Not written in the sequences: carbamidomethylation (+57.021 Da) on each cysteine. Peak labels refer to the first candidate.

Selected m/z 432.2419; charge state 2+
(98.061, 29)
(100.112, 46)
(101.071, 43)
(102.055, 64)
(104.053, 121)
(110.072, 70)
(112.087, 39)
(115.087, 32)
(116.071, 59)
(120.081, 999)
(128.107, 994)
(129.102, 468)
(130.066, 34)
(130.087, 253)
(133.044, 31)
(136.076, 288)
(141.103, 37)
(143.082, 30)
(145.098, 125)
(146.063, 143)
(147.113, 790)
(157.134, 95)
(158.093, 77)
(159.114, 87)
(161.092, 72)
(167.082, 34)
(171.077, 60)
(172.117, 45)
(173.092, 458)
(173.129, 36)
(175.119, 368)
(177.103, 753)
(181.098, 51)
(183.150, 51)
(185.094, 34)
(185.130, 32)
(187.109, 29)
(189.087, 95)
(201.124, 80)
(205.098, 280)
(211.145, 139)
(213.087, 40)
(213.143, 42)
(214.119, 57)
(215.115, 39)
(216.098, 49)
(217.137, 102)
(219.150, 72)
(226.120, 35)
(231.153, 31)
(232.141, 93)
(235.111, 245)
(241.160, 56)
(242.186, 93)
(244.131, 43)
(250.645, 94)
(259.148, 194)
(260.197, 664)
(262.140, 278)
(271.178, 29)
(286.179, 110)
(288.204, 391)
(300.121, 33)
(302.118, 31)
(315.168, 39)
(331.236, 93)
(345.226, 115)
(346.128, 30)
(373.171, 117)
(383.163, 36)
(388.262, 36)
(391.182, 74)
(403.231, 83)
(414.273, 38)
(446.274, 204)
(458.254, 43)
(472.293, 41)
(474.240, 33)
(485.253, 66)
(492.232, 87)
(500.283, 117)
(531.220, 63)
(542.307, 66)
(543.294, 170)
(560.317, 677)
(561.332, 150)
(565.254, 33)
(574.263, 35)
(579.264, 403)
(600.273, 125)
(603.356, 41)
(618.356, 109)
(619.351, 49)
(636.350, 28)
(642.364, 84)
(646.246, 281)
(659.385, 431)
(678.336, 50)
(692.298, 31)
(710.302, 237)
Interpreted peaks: y1+ +R 175.119; y2+ +G 232.141; y3+ +I 345.226; y4+ +T 446.274; y5+ +N 560.317; y6+ +V 659.385; b2+ +GF 205.098; y1-NH3+ 158.093; y2-NH3+ 215.115; y5-H2O+ 542.307; y5-NH3+ 543.294; y6-NH3+ 642.364; a2+ 177.103; int VNT 315.168; imm. R-NH3 112.087; imm. F 120.081
Best candidate: GFVNTIGR - 99%
Formula: C38H62N12O11 | Matched intensity: 30% | Bonds covered: 6 of 7 | From protein: NADH dehydrogenase [ubiquinone] 1 alpha subcomplex subunit 11 (A0A8R2M3Z5) | Measured neutral mass: 862.469 Da | Residues the ladder does not order: G1-F2

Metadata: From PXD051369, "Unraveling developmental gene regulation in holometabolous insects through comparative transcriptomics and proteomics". The analysed material came from Bombyx mori. Proteins were cut into peptides with trypsin. Acquisition details: instrument Orbitrap Exploris 480, fragmentation HCD.